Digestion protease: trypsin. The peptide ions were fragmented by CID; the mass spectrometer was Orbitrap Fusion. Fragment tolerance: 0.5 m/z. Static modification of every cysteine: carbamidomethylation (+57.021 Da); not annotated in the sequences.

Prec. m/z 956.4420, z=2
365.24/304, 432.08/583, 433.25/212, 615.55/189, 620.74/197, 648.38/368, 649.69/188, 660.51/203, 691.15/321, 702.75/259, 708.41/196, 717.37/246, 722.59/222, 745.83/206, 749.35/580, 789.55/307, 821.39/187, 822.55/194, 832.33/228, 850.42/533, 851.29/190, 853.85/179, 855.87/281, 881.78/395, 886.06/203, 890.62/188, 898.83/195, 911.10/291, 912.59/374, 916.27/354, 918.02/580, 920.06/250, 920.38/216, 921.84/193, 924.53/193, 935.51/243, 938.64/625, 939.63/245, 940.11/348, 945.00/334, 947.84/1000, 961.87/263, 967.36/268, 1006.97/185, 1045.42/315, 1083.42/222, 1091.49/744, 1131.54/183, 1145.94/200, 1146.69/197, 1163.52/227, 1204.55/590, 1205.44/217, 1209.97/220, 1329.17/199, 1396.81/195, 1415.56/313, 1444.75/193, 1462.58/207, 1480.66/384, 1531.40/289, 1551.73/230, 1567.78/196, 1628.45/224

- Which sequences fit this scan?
  NSYGNTALQLTTSEPCR (0.99)

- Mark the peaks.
  365.24: b3 | 432.08: y3 | 433.25: y3 isotope | 648.38: y5 | 708.41: b7 | 745.83: y13++ | 749.35: y6 | 821.39: b8 | 832.33: y7-H2O | 850.42: y7 | 851.29: y7 isotope | 855.87: y15++ | 947.84: precursor-H2O++ | 1091.49: y9 | 1163.52: b11 | 1204.55: y10 | 1205.44: y10 isotope | 1480.66: b14

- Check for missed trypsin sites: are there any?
  None.

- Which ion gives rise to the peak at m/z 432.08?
  Identity of m/z 432.08: y3 - the last 3 residues (PCR), charge 1+.